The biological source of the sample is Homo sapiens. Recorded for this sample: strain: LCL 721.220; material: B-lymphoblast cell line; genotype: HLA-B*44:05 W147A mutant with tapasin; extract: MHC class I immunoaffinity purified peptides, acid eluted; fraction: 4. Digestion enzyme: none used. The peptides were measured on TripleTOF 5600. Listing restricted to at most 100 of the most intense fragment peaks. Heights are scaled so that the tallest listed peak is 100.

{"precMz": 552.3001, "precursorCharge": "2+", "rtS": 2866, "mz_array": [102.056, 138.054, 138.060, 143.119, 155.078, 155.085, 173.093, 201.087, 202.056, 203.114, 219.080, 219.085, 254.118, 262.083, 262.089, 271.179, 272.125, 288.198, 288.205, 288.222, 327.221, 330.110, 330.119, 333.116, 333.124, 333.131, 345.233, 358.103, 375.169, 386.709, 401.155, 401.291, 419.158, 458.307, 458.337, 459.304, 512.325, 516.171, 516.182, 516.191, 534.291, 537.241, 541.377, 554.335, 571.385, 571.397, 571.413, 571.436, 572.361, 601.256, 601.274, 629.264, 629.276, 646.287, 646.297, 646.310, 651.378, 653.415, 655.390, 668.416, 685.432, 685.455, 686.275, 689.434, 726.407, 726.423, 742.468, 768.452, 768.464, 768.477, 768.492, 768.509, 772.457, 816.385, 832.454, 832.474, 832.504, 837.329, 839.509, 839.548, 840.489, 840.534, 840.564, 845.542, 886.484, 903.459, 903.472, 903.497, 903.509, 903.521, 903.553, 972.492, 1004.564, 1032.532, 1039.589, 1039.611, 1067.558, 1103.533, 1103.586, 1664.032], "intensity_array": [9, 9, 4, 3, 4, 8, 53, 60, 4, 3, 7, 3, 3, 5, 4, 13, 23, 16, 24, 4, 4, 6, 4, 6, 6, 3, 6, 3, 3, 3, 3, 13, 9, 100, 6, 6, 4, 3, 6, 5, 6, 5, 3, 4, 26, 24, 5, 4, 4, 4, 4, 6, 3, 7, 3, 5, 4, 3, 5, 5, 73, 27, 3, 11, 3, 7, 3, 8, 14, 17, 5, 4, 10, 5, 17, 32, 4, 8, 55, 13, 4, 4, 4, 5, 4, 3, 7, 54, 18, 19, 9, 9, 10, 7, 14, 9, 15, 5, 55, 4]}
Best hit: AEAM[Oxidation]NLGIRL (99%)
PTMs: oxidation on M4 | Formula: C46H82N14O15S | Theoretical neutral mass: 1102.5805 Da | Mass error: +4.7 ppm | Share of listed intensity explained: 57% | Cleavages seen: 9 of 9 | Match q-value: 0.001 | Protein match: 3-hydroxyisobutyrate dehydrogenase, mitochondrial (HIBADH, P31937) | Taxon: Homo sapiens | Order not shown by the fragments: none
What each peak is: imm(E) at 102.056, a2+ at 173.093, b2+ at 201.087, internal AM[Oxidation] at 219.080, b3-H2O+ at 254.118, internal M[Oxidation]N at 262.083, y2-NH3+ at 271.179, b3+ at 272.125, y2+ at 288.205, internal AM[Oxidation]N at 333.124, internal M[Oxidation]NL at 375.169, b4-H2O+ at 401.155, y3+ at 401.291, b4+ at 419.158, y4+ at 458.307, y4+ M+1 at 459.304, b5-NH3+ at 516.171, y5+ at 571.397, b6-NH3+ at 629.264, b6+ at 646.287, y6-NH3+ at 668.416, y6+ at 685.432, b7-NH3+ at 686.275, y7-CH4SO+ at 768.477, b8+ at 816.385, y7+ at 832.474, y8-CH4SO+ at 839.509, y8-NH3+ at 886.484, y8+ at 903.509, b9+ at 972.492, y9+ at 1032.532, parent+ at 1103.586